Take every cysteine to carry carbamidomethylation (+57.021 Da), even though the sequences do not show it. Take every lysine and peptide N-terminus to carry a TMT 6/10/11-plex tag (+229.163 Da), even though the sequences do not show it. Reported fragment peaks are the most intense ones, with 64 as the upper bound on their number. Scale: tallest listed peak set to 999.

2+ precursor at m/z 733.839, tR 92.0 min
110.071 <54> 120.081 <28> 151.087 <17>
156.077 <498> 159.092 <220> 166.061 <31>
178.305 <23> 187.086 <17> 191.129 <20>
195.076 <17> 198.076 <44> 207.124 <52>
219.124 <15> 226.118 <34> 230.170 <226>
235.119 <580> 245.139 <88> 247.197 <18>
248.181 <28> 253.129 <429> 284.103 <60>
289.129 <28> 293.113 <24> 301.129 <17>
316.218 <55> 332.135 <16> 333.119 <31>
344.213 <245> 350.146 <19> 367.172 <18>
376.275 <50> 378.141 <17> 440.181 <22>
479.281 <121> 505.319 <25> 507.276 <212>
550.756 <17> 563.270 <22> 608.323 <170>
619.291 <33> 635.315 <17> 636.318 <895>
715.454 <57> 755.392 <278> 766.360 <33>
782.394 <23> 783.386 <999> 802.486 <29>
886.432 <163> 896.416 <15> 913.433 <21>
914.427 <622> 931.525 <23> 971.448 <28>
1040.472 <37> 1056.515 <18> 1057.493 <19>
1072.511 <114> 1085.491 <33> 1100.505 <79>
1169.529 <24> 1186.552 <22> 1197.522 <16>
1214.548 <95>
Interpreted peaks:
  156.077 y1 +H
  253.129 y2 +P
  367.172 y3 +N
  344.213 b1 +N
  507.276 b2 +Y
  636.318 b3 +E
  783.386 b4 +F
  914.427 b5 +M
  1100.505 b6 +W
  1214.548 b7 +N
  235.119 y2-H2O
  350.146 y3-NH3
  619.291 b3-NH3
  766.360 b4-NH3
  896.416 b5-H2O
  1197.522 b7-NH3
  316.218 a1
  479.281 a2
  608.323 a3
  755.392 a4
  886.432 a5
  1072.511 a6
  1186.552 a7
  293.113 int YE
  301.129 int WN
  440.181 int YEF
  110.071 imm. H
  120.081 imm. F
  159.092 imm. W
  230.170 cleaved tag
Leading candidate: NYEFMWNPH, high
Elemental formula: C66[13C]4H92N15[15N]O17S
Calculated mass: 1465.6652 Da
Matched intensity: 86%
Protein's organism: Mus musculus
Measured neutral mass: 1465.663 Da

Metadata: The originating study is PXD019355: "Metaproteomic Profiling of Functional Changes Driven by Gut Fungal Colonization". The sample was obtained from Mus musculus. The proteins underwent trypsin digestion. Acquisition: HCD on Orbitrap Fusion Lumos.